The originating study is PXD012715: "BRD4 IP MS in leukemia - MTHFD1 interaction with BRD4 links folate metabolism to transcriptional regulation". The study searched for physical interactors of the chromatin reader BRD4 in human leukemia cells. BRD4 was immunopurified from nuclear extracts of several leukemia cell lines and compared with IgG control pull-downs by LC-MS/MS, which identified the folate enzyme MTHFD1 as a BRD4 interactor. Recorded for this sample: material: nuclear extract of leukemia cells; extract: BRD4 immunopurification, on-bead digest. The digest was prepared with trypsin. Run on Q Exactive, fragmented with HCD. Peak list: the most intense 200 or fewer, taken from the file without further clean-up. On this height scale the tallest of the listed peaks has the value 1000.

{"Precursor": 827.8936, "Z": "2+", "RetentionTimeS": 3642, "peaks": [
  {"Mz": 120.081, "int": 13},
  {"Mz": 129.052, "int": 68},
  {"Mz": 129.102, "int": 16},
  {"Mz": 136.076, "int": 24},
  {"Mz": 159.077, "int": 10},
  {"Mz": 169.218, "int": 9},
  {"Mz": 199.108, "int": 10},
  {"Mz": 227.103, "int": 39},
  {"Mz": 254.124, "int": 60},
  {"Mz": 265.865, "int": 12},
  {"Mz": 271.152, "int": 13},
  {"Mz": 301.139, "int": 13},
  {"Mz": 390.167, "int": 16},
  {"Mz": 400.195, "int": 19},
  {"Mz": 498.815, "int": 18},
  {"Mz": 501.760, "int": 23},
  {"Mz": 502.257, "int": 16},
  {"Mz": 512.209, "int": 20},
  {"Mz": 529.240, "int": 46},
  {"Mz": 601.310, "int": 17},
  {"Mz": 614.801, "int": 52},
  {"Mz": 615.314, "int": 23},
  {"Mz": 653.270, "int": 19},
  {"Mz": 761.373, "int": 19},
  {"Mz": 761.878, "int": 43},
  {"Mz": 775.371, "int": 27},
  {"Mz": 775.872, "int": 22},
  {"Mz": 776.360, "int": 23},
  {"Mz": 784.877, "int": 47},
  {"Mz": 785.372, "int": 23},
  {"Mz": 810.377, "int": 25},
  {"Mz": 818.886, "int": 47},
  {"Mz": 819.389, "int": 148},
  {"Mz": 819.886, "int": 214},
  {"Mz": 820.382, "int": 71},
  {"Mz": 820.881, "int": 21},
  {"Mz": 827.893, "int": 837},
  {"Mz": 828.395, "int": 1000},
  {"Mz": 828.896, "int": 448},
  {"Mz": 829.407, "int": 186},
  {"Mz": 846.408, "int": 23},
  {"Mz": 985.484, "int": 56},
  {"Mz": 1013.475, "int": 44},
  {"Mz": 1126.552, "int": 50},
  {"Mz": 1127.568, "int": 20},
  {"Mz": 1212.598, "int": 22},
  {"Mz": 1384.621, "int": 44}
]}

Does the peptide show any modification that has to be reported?
Negative.

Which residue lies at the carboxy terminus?
Serine, i.e. S.

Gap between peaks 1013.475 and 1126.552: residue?
Gap 113.077: leucine or isoleucine (L/I), residue mass 113.084.

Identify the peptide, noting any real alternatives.
NREELGFRPEYSAS, 99%

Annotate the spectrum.
828.40	precursor^2+ M+1
827.89	precursor^2+
828.90	precursor^2+ M+2
819.89	precursor-17^2+ M+1
819.39	precursor-17^2+
820.38	precursor-17^2+ M+2
254.12	b2-17
985.48	b8-17
614.80	b10^2+
1126.55	y10
818.89	precursor-18^2+
529.24	b4
1013.48	y9
1384.62	y12
761.88	y13-18^2+
227.10	int(PE)
775.37	b13^2+
136.08	Imm-Y
501.76	b8^2+
846.41	b7
775.87	b13^2+ M+1
820.88	precursor-17^2+ M+3
512.21	b4-17
653.27	y6
400.20	b3
390.17	int(PEY)
271.15	b2
120.08	Imm-F
199.11	int(PE-28)
159.08	y2-18